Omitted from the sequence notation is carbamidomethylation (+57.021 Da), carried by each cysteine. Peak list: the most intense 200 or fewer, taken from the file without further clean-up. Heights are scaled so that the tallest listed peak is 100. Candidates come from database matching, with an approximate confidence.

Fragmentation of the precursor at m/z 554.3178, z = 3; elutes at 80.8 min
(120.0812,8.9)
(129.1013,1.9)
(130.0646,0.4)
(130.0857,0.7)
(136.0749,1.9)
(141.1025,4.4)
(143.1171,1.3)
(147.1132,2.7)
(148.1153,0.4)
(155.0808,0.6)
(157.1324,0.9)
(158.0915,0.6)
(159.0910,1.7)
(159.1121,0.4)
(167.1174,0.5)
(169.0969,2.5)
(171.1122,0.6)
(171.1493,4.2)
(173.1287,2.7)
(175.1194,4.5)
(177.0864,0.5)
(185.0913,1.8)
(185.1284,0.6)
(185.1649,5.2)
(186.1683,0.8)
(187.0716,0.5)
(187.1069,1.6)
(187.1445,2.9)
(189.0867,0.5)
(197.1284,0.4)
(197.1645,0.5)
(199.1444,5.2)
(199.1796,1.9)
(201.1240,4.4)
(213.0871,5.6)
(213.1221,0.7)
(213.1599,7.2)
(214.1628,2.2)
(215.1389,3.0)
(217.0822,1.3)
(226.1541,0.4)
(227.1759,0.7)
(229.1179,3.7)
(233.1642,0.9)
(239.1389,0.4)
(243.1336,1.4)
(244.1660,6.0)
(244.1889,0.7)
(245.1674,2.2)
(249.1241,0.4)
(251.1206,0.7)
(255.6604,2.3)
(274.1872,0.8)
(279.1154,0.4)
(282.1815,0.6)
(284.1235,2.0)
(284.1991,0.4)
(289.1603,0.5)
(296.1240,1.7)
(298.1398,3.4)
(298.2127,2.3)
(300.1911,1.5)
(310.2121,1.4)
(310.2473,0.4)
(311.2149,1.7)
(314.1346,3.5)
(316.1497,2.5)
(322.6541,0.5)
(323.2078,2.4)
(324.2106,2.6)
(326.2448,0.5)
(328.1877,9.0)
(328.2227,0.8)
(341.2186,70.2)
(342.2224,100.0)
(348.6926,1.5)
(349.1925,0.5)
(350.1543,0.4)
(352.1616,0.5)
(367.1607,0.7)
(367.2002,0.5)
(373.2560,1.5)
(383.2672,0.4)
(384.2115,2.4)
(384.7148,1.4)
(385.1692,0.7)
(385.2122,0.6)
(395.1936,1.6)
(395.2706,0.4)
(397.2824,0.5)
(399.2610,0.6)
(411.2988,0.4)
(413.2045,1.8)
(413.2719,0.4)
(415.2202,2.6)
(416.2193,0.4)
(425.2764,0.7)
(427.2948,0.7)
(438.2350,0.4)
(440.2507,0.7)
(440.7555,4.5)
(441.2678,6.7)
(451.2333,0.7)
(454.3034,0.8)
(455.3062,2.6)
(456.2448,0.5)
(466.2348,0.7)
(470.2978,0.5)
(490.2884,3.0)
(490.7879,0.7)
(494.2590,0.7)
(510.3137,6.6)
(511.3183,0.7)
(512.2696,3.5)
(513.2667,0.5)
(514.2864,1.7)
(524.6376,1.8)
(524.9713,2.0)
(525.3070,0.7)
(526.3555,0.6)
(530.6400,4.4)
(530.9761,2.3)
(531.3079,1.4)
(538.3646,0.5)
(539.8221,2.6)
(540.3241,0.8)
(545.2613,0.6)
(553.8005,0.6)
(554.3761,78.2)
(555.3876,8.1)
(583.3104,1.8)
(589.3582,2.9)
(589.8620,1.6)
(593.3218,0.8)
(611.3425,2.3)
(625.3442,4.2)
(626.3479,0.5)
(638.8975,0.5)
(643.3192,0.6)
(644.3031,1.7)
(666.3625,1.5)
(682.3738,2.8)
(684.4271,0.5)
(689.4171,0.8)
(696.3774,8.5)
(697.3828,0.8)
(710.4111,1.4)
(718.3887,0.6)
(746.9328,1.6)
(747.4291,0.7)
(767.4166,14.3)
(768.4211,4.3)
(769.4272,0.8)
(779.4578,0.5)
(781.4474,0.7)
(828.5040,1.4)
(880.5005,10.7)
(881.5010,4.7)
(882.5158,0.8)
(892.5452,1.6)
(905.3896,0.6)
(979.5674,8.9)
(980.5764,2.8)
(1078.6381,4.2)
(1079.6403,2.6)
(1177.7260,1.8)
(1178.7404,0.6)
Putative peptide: APDTVVVVLAADHVVR 99%
Calculated monoisotopic mass: 1659.9308 Da; Intensity explained: 28%; Protein match: mannose-1-phosphate guanylyltransferase (manC, A0A9W6GQL5)
What each peak is: 141.1025 is a2 | 158.0915 is y1-NH3 | 169.0969 is b2 | 175.1194 is y1 | 255.6604 is y4^2+ | 274.1872 is y2 | 282.1815 is TVV-H2O internal | 284.1235 is b3 | 284.1991 is VLA internal | 296.1240 is PDT-H2O internal | 298.1398 is DTV-H2O internal | 298.2127 is VVV internal | 300.1911 is TVV internal | 314.1346 is PDT internal | 316.1497 is DTV internal | 348.6926 is y6^2+ | 349.1925 is y6^2+ iso1 | 352.1616 is DHV internal | 367.1607 is b4-H2O | 373.2560 is y3 | 383.2672 is VVLA internal | 384.2115 is y7^2+ | 384.7148 is y7^2+ iso1 | 385.1692 is b4 | 397.2824 is VVVV internal | 399.2610 is TVVV internal | 411.2988 is VVVL internal | 413.2045 is PDTV internal | 415.2202 is DTVV internal | 416.2193 is DTVV internal iso1 | 440.7555 is y8^2+ | 451.2333 is DHVV internal | 466.2348 is b5-H2O | 490.2884 is y9^2+ | 490.7879 is y9^2+ iso1 | 510.3137 is y4 | 511.3183 is y4 iso1 | 512.2696 is PDTVV internal | 530.6400 is y15^3+ | 530.9761 is y15^3+ iso1 | 531.3079 is y15^3+ iso2 | 539.8221 is y10^2+ | 540.3241 is y10^2+ iso1 | 583.3104 is b6 | 589.3582 is y11^2+ | 589.8620 is y11^2+ iso1 | 611.3425 is PDTVVV internal | 625.3442 is y5 | 626.3479 is y5 iso1 | 638.8975 is y12^2+ | 682.3738 is b7 | 689.4171 is y13^2+ | 696.3774 is y6 | 697.3828 is y6 iso1 | 746.9328 is y14^2+ | 747.4291 is y14^2+ iso1 | 767.4166 is y7 | 768.4211 is y7 iso1 | 769.4272 is y7 iso2 | 781.4474 is b8 | 880.5005 is y8 | 881.5010 is y8 iso1 | 979.5674 is y9 | 980.5764 is y9 iso1 | 1078.6381 is y10 | 1079.6403 is y10 iso1

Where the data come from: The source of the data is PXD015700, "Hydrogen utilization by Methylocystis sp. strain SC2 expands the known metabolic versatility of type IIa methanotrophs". The sample derives from Methylocystis hydrogenophila. Sample details: strain: SC2; material: cells. The enzyme used for digestion was trypsin. Measured on Q Exactive.